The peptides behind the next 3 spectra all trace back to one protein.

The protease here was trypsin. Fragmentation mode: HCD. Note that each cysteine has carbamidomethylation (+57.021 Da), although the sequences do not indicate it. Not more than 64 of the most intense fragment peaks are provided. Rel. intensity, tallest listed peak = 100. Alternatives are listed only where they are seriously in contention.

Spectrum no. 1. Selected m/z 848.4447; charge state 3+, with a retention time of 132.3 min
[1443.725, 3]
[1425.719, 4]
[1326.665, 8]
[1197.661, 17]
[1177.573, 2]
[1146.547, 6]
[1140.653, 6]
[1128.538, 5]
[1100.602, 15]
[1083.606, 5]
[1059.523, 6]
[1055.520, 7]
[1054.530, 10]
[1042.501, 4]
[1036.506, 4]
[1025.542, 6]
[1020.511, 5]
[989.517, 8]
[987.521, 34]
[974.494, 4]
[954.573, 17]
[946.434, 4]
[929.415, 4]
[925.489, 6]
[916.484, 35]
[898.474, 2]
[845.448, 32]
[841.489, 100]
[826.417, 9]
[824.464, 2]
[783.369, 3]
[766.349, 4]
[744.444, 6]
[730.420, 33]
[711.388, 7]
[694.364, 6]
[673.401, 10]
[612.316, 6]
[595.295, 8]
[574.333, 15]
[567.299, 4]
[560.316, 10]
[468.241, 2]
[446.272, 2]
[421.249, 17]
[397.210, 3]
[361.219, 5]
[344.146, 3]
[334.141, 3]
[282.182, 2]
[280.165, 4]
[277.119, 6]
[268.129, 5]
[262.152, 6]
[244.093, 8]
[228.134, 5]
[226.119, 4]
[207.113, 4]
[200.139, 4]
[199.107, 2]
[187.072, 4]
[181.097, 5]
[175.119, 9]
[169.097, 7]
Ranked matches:
  AYGTNYLYLSPTVIAADGVNVVSR (confident, 99%)
Fragment matches:
y1: 175.119
internal PT-H2O: 181.097
internal AD: 187.072
internal PT: 199.107
a2: 207.113
internal ADG: 244.093
y2: 262.152
y3: 361.219
y5: 574.333
y6: 673.401
y7: 730.420
b7-NH3: 766.349
b7: 783.369
y8: 845.448
y9-H2O: 898.474
y9: 916.484
b8-NH3: 929.415
b8: 946.434
y10: 987.521
b9-NH3: 1042.501
b9: 1059.523
y11: 1100.602
b10-H2O: 1128.538
b10: 1146.547
b13-H2O: 1425.719
b13: 1443.725

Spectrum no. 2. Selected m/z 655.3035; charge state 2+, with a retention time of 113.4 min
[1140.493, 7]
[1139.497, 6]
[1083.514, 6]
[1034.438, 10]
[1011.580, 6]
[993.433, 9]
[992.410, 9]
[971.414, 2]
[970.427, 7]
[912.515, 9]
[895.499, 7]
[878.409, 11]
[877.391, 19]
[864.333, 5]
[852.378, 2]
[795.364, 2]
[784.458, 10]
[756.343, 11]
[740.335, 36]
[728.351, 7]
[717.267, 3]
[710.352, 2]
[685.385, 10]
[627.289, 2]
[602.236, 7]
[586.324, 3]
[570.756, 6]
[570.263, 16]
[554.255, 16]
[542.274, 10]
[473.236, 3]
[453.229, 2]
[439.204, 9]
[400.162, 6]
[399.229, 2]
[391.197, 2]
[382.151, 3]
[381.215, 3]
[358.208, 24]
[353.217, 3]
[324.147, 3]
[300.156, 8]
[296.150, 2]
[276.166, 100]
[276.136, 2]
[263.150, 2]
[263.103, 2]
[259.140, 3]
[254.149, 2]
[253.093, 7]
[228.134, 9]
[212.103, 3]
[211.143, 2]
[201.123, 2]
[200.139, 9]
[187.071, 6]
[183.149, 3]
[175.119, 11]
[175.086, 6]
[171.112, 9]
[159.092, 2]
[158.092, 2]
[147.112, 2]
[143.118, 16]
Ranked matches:
  GLFDHWYDTR (confident, 99%)
Fragment matches:
a2: 143.118
y1-NH3: 158.092
imm. W: 159.092
b2: 171.112
y1: 175.119
internal DH: 253.093
y2-NH3: 259.140
internal FD: 263.103
y2: 276.166
internal HW-CO: 296.150
internal HW: 324.147
y3: 391.197
internal FDH: 400.162
y6^2: 439.204
a5: 542.274
y4: 554.255
b5: 570.263
internal DHWY: 602.236
a6: 728.351
y5: 740.335
b6: 756.343
y6: 877.391
y7: 992.410
b8: 1034.438
y8: 1139.497
y8 13C: 1140.493
Probable co-eluting peptide: EGIVQVVLDPNK (2+), giving y1 147.112, b2 187.071, b3 300.156, y3 358.208, y4 473.236, y6 685.385, y7 784.458, y8 912.515, y9 1011.580

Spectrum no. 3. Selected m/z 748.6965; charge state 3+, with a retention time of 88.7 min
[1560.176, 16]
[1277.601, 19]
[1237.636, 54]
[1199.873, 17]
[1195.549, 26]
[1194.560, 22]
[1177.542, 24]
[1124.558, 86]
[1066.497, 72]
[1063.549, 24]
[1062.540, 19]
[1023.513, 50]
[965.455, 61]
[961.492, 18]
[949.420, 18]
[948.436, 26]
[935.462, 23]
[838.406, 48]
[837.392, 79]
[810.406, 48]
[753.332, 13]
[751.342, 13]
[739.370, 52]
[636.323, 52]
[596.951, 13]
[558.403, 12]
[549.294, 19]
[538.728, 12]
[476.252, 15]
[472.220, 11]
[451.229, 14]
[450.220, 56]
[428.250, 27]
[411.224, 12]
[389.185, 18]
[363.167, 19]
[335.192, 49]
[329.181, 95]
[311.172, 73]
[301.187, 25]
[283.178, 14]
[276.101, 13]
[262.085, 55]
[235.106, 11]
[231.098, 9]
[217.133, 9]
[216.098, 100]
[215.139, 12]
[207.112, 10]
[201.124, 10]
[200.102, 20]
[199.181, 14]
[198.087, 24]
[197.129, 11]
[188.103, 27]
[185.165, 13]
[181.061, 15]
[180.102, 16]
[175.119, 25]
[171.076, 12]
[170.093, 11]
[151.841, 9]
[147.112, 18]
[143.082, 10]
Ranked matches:
  NTLVYAQLM(+15.99)QTQNSSVDSTK (confident, 99%)
Fragment matches:
y1: 147.112
a2: 188.103
internal TL-H2O: 197.129
b2-H2O: 198.087
internal AQ: 200.102
internal YA-CO: 207.112
internal TL: 215.139
b2: 216.098
internal YA: 235.106
internal M(+15.99)Q: 276.101
a3: 301.187
b3-H2O: 311.172
b3: 329.181
y3: 335.192
internal YAQ: 363.167
internal QLM(+15.99): 389.185
b4-NH3: 411.224
b4: 428.250
y4: 450.220
internal YAQL: 476.252
y5: 549.294
y6: 636.323
y8: 837.392
y9-NH3: 948.436
y9: 965.455
y10: 1066.497
y11-NH3: 1177.542
y11: 1194.560
y12-CH4SO: 1277.601

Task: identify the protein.
Alginate export domain-containing protein (B9G79_02685, A0A1Z3N565, Bdellovibrio bacteriovorus).

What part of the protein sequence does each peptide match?
AYGTNYLYLSPTVIAADGVNVVSR (52-75), GLFDHWYDTR (154-163), NTLVYAQLMQTQNSSVDSTK (397-416).

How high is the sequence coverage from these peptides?
11% of the protein: 54 of 475 residues.